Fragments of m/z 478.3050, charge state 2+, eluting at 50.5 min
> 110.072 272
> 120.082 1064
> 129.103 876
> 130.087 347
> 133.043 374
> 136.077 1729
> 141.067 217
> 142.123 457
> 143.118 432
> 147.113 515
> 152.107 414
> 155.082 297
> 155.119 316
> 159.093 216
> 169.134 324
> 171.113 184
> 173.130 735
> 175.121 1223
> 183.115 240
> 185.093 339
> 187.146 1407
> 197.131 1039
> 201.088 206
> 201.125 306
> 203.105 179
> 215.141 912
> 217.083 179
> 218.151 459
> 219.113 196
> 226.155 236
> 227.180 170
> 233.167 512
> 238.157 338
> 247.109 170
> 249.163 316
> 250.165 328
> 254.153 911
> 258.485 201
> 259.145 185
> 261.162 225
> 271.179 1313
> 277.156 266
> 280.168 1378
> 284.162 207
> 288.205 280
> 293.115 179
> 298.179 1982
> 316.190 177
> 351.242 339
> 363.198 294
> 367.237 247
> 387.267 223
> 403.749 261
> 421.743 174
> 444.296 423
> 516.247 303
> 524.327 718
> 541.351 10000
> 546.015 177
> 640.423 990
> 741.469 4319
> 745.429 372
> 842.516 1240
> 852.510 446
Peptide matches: {"LTTVPGVIR": "99%"}
PTMs: none
Monoisotopic mass: 954.5862 Da
Precursor mass error: +9.6 ppm
Intensity explained: 65%
Protein: Developmentally-regulated GTP-binding protein 1 (DRG1, Q9Y295)
Protein's organism: Homo sapiens
Precursor neutral mass: 954.595 Da
Cleavage: one end was not made by the enzyme
Fragment ions:
- int PG, 155.08
- int TV-CO, 173.13
- y1, 175.12
- int TV-H2O, 183.12
- int TT-H2O, 185.09
- a2, 187.15
- b2-H2O, 197.13
- int TV, 201.13
- int TT, 203.11
- b2, 215.14
- int VPG, 254.15
- y5++, 271.18
- y2, 288.21
- b3-H2O, 298.18
- b3, 316.19
- int PGVI, 367.24
- y4, 444.30
- y5-NH3, 524.33
- y5, 541.35
- y6, 640.42
- y7, 741.47
- y8, 842.52

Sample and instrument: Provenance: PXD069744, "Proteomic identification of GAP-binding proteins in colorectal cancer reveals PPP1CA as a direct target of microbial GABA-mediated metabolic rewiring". The sample was prepared from Homo sapiens. Recorded for this sample: strain: RKO; material: cell lysate; health: colorectal cancer; treatment: vehicle (DMSO). The digest was prepared with trypsin. Which instrument and fragmentation? Orbitrap Fusion Lumos and HCD.